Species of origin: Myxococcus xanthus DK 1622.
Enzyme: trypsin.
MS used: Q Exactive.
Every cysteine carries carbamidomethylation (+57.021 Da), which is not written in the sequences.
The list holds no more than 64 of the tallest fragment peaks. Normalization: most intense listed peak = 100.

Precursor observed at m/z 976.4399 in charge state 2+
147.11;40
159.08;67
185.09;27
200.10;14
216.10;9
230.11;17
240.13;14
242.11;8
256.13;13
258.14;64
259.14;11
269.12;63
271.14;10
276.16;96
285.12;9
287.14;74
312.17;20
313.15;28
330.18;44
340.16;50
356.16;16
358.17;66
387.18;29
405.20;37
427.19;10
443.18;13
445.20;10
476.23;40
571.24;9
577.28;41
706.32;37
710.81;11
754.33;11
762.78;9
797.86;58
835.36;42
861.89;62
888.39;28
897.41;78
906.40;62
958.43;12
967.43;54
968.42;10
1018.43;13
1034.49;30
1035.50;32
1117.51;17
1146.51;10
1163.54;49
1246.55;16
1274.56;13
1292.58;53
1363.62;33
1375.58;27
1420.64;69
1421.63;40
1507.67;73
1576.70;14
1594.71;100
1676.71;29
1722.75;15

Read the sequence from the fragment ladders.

Precursor: m/z 976.4399; charge: 2+; neutral mass: 1950.865 Da.

Start at 19.018 (water plus a proton) and follow the y series from the C-terminus:
y1 147.11: +128.09 = K
y2 276.16: +129.05 = E
y3 405.20: +129.04 = E
y4 476.23: +71.03 = A
y5 577.28: +101.05 = T
y6 706.32: +129.04 = E
y7 835.36: +129.04 = E
y8 906.40: +71.04 = A
y9 1034.49: +128.09 = K
y10 1163.54: +129.05 = E
y11 1292.58: +129.04 = E
y12 1363.62: +71.04 = A
y13 1420.64: +57.02 = G
y14 1507.67: +87.03 = S
y15 1594.71: +87.04 = S
y(n) 1722.75: +128.04 = a gap that could be Q, or A + G
Taking the last y ion from MH+ leaves 229.12 = a gap that could be Q + T

b ladder, read from the N-terminal end, beginning with a proton (1.007):
b2 159.08: +158.07 = a gap that could be A + S, or G + T
b3 230.11: +71.03 = A
b4 287.14: +57.03 = G
b5 358.17: +71.03 = A
b6 445.20: +87.03 = S
b(n) 1117.51: +672.31 = a stretch of undetermined residues
b(n) 1246.55: +129.04 = E
b(n) 1375.58: +129.03 = E
b(n) 1676.71: +301.13 = a stretch of undetermined residues
Spacing between the final b ion and MH+ minus water: 257.15 = a gap that could be E + K, or R + T

The steps fix [158.07]AGASSGAEEKAEETAEEK, where a mass stands for residues that they leave open.

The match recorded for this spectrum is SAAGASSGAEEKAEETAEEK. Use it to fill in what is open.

158.07 Da is SA, whose residues add up to 158.069.
Total: 1950.865 Da calculated, 1950.865 Da from the precursor.

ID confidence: 99%
Assignments:
| m/z | ion |
|---|---|
| 1594.71 | y15 |
| 276.16 | y2 |
| 897.41 | y18^2 |
| 287.14 | b4 |
| 1507.67 | y14 |
| 1420.64 | y13 |
| 159.08 | b2 |
| 358.17 | b5 |
| 258.14 | y2-H2O |
| 269.12 | b4-H2O |
| 861.89 | y17^2 |
| 906.40 | y8 |
| 797.86 | y15^2 |
| 967.43 | precursor-H2O^2 |
| 1292.58 | y11 |
| 340.16 | b5-H2O |
| 1163.54 | y10 |
| 330.18 | a5 |
| 835.36 | y7 |
| 577.28 | y5 |
| 147.11 | y1 |
| 476.23 | y4 |
| 706.32 | y6 |
| 405.20 | y3 |
| 1363.62 | y12 |
| 1035.50 | y9 iso1 |
| 1034.49 | y9 |
| 387.18 | y3-H2O |
| 1676.71 | b18 |
| 888.39 | y8-H2O |
| 1375.58 | b15 |
| 230.11 | b3 |
| 1117.51 | b13 |
| 1246.55 | b14 |
| 1722.75 | y17 |
| 200.10 | internal AAG |
| 1576.70 | y15-H2O |
| 1274.56 | y11-H2O |
| 710.81 | y13^2 |
| 271.14 | internal AAGA |
| 427.19 | b6-H2O |
| 1146.51 | y10-NH3 |
| 445.20 | b6 |
| 571.24 | b8-H2O |
| 216.10 | internal GAS |